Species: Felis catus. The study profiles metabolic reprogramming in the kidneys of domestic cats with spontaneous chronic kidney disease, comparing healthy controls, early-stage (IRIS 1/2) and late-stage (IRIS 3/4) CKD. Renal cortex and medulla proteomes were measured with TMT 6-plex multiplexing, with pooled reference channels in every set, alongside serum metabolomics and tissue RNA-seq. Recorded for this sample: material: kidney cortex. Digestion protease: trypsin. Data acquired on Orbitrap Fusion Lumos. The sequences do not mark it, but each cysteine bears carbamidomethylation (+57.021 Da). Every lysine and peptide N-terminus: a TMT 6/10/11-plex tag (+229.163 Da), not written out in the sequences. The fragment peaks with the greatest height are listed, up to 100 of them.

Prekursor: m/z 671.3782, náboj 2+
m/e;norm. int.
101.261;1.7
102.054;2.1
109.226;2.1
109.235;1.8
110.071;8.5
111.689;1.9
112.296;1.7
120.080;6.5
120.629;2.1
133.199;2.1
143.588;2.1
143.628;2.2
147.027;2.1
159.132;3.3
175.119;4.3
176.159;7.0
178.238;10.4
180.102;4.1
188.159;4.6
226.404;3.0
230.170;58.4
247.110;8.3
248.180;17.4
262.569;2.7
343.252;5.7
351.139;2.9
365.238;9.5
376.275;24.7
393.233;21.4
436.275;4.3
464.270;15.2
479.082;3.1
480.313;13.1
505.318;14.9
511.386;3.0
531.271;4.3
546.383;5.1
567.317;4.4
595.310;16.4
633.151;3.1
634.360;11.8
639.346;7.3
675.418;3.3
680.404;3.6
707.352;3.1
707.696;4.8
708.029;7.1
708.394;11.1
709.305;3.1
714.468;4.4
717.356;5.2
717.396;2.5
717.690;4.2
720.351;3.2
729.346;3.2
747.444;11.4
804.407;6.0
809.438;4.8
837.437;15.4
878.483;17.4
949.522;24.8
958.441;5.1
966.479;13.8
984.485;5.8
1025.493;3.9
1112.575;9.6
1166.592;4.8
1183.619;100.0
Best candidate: YAMLEEK
Posterior probability: 99%
Modifications: only the fixed ones | Share of listed intensity explained: 47% | Cleavages seen: 6 of 6 | From protein: LDL receptor related protein associated protein 1 (LRPAP1, A0ABI7ZB08) | Protein positions: 480-486 | Protein's organism: Felis catus | Measured neutral mass: 1340.742 Da | Order not fixed by the main ion series: none
Peaks accounted for: y1 +K at 376.275 | y2 +E at 505.318 | y3 +E at 634.360 | y4 +L at 747.444 | y5 +M at 878.483 | y6 +A at 949.522 | b1 +Y at 393.233 | b2 +A at 464.270 | b3 +M at 595.310 | b4 +L at 708.394 | b5 +E at 837.437 | b6 +E at 966.479 | a1 at 365.238 | a2 at 436.275 | a3 at 567.317 | a4 at 680.404 | a5 at 809.438 | imm E at 102.054 | whole tag at 230.170